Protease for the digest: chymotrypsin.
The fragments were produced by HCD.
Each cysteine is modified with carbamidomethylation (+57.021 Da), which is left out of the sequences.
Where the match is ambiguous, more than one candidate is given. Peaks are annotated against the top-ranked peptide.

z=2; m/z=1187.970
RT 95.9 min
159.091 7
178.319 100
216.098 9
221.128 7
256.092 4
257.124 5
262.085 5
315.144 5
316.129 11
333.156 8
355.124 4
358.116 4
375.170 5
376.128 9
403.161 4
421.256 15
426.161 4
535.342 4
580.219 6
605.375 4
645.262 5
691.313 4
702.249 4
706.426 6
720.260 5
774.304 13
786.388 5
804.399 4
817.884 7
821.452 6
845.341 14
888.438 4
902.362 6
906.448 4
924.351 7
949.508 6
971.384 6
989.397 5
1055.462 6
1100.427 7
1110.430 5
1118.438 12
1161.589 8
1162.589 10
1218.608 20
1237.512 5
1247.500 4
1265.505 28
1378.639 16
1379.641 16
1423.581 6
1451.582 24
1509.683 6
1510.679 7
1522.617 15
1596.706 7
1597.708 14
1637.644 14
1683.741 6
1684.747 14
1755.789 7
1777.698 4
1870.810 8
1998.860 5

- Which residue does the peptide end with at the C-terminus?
  Tryptophan (W).

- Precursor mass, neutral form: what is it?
  2373.925 Da, from (m/z − 1.00728) × 2.

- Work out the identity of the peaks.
  y2 +QW at 333.156, y4 +CS at 580.219, y8 at 924.351, y9 +W at 1110.430, b6 at 645.262, b7 +E at 774.304, b8 +A at 845.341, b9 +G at 902.362, b10 +S at 989.397, b11 +E at 1118.438, b12 +F at 1265.505, b13 +W at 1451.582, b14 +A at 1522.617, b15 +D at 1637.644, y2-H2O at 315.144, y2-NH3 at 316.129, y3-NH3 at 403.161, b10-H2O at 971.384, b11-H2O at 1100.427, b12-H2O at 1247.500, b17-H2O at 1777.698, a3 at 216.098, a12 at 1237.512, a13 at 1423.581, int(CSQ-H2O) at 358.116, int(CSQ) at 376.128, imm(W) at 159.091

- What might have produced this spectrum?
  1. AN[Deamidated]GTYHEAGSEFWADGTCSQW (0.90)

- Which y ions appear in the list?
  y2, y4, y8 and y9.

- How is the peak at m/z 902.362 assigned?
  The ion observed at m/z 902.362 is b9. It represents the first 9 residues (ANGTYHEAG), charge 1+.

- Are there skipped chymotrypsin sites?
  The enzyme failed to cut after Y5, F12 and W13, giving a count of 3.